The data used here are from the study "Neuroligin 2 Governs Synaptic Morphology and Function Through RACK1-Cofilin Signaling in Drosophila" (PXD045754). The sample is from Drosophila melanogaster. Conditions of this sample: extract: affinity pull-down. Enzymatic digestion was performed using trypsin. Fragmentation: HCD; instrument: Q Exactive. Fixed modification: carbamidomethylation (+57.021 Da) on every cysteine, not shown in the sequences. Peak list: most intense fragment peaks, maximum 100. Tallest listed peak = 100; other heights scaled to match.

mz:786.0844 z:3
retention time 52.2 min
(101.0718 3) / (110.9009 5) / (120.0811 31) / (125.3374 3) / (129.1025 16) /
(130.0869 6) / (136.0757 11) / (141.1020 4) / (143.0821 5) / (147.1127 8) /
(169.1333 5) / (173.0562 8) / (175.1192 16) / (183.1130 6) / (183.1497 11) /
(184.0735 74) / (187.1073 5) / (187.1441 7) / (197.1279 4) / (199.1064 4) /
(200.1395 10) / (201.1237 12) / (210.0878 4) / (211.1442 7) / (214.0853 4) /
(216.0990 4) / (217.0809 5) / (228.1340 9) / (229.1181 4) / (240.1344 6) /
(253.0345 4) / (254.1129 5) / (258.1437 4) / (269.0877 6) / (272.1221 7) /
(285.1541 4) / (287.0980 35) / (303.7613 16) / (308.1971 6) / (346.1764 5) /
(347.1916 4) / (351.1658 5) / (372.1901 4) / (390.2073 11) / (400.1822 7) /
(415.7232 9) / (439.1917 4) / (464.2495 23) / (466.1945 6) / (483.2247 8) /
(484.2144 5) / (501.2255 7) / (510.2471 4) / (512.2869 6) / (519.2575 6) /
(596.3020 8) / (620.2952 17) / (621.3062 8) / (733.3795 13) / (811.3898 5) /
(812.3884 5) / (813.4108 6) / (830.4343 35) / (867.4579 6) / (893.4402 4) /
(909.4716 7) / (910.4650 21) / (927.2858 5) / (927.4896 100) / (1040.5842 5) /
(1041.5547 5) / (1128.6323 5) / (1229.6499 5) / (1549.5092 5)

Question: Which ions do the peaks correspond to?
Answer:
y1 +R 175.12
y3 +SQ 390.21
y4 +E 519.26
y5 +T 620.30
y6 +L 733.38
y7 +P 830.43
y7^2 415.72
y8 +P 927.49
y8^2 464.25
y9 +L 1040.58
b2 +DG 173.06
b3 +N 287.10
b4 +L 400.18
b5 +T 501.23
y7-17 813.41
y8-18 909.47
y9-17^2 512.29
b3-18 269.09
b5-18 483.22
b6-18 596.30
b9-18 811.39
b9-17 812.39
b10-18 910.47
a4 372.19
internal VT-18 183.11
internal LP-28 183.15
internal NL-28 200.14
internal VT 201.12
internal LP 211.14
internal SQ 216.10
internal ES 217.08
internal NL 228.13
internal TGV-18 240.13
internal TGV 258.14
internal GNL 285.15
internal LPP 308.20
imm Q 101.07

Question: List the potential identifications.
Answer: DGNLTLGTGVVTSTLPPLTESQR - 0.99

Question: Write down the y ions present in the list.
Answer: y1, y3, y4, y5, y6, y7, y8 and y9.

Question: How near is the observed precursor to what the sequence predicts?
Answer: Since the calculated m/z is 786.0833, the error works out to +1.4 ppm.

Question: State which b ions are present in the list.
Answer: b2, b3, b4 and b5.